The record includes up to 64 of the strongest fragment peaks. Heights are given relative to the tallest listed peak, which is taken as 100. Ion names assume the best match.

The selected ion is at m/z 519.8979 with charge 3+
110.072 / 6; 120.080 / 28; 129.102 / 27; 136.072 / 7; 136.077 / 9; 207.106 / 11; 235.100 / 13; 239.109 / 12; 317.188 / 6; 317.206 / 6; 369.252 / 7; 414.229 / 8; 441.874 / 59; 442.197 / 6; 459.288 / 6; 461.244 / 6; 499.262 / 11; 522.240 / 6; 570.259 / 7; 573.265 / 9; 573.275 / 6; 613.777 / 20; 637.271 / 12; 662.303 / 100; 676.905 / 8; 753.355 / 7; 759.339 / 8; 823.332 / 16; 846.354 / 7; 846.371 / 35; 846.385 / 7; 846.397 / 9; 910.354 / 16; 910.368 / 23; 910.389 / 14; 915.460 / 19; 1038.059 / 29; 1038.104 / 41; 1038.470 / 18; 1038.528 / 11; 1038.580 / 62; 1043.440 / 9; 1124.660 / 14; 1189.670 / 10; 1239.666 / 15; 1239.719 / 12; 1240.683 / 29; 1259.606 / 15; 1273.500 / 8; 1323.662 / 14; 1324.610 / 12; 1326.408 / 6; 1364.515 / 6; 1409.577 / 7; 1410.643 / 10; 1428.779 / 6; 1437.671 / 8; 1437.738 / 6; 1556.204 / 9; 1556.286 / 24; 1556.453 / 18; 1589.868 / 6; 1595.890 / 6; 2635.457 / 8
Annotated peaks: y4 at 522.240, y5 at 637.271, y6 at 823.332, y7 at 910.368, y8 at 1038.470, y9^2 at 570.259, y10^2 at 613.777, y11^2 at 662.303, y11^3 at 441.874, y12 at 1410.643, y5-CH4SO at 573.265, y6-CH4SO at 759.339, y7-CH4SO at 846.371, y11-CH4SO at 1259.606, imm. F at 120.080
Top candidate: FSPSTKSWDEARM[+15.9949]
Probability correct: 0.90
Runners-up: -
PTMs: oxidation on M13; Mass error: -13.5 ppm; Matched intensity: 37%; Bonds covered: 9 of 12; Species: Homo sapiens; Stretches of unproven order: E10-M13

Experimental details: The biological material was derived from Homo sapiens. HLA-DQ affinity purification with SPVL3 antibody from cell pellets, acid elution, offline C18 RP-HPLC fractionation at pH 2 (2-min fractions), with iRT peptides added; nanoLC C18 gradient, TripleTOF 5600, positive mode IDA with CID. Sample conditions: run type: fraction series; material: HLA-homozygous B lymphoblastoid cells; medium: RPMI with 15% fetal bovine serum and sodium pyruvate; extract: HLA-DQ-bound peptides (SPVL3 antibody affinity eluate); fraction: RP-HPLC fraction 19. The peptides were measured without protease digestion. Data acquired on TripleTOF 5600.